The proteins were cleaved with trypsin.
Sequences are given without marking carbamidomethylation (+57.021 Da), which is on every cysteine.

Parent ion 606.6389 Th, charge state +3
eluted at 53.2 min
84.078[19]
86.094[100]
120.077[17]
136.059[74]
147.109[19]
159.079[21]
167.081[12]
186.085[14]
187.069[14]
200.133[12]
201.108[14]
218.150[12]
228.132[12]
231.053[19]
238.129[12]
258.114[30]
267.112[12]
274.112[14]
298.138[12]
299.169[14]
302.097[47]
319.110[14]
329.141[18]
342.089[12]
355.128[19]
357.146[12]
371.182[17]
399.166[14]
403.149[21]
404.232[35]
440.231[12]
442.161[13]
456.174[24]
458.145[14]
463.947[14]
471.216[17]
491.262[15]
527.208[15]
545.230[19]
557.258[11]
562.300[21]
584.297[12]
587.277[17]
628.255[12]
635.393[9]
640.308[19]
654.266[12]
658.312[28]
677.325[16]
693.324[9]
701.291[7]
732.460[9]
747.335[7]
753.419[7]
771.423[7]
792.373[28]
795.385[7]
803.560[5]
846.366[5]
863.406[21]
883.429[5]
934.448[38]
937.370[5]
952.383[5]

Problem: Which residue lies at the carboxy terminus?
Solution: Residue: lysine (K).

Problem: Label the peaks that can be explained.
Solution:
mz,ion
147.109,y1+
218.150,y2+
404.232,y3+
491.262,y4+
562.300,y5+
677.325,y6+
792.373,y7+
863.406,y8+
934.448,y9+
587.277,b6+
658.312,b7+
771.423,b8+
846.366,y8-NH3+
640.308,b7-H2O+
258.114,int(DAA)
302.097,int(DDA)
403.149,int(TDDA)
86.094,immonium L/I

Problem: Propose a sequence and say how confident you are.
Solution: {"LTDDAAALLAADDASWAK": 0.99}